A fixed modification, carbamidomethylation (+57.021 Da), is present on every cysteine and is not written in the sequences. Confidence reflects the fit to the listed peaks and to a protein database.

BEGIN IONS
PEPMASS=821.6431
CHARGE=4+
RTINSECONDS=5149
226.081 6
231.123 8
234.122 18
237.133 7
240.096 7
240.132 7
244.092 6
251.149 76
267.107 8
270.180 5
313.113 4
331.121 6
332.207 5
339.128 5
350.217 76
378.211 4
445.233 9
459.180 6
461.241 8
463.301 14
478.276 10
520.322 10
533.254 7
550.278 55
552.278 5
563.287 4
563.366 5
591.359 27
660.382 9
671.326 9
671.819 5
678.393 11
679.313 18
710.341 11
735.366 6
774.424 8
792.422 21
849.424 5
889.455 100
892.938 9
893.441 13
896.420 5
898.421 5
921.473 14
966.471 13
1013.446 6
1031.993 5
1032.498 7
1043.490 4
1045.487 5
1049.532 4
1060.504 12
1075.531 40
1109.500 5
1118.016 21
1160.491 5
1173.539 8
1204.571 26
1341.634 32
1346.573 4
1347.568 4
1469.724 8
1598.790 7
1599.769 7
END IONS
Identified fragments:
y4: 550.278
y5: 679.313
y7: 889.455
y7^2: 445.233
y8: 1075.531
y9: 1204.571
y10: 1341.634
y10^2: 671.326
y11: 1469.724
y11^2: 735.366
y13^2: 849.424
y14^2: 892.938
y15^2: 966.471
y16^2: 1031.993
y17^2: 1060.504
y18^2: 1118.016
b2: 251.149
b3: 350.217
b4: 463.301
b5: 520.322
b6: 591.359
b7: 678.393
b9: 921.473
b9^2: 461.241
b10: 1049.532
y4-17: 533.254
y18-17^2: 1109.500
y19-17^2: 1173.539
b3-18: 332.207
b7-18: 660.382
b8-18: 774.424
b10-17: 1032.498
a6: 563.366
internal NE-18: 226.081
internal HV: 237.133
internal NE: 244.092
internal HE: 267.107
internal VIG: 270.180
internal SNE-18: 313.113
internal SNE: 331.121
internal SNEQ: 459.180
y14^2 isotope: 893.441
Best candidate: IHVIGASNEQN(deam)GMFSVEKHEWPIEPFMR, probability 98%
Chemical formula: C147H219N39O43S2
Error: -4.8 ppm
Intensity explained: 82%
Protein: Plastocyanin-like domain-containing protein (NITMOv2_3660, A0A0K2GHG0)

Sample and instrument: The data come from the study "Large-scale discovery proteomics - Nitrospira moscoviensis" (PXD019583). Biological source: Nitrospira moscoviensis. Sample conditions: run type: fraction series; strain: M-1; genome: NZ_CP011801.1; material: cells; medium: NOB mineral salts medium with nitrite; setting: membrane bioreactor, steady state; extract: soluble protein fraction, high pH reversed-phase fractionated; fraction: high pH fraction 6. enzyme=trypsin. Note that the instrument was Q Exactive.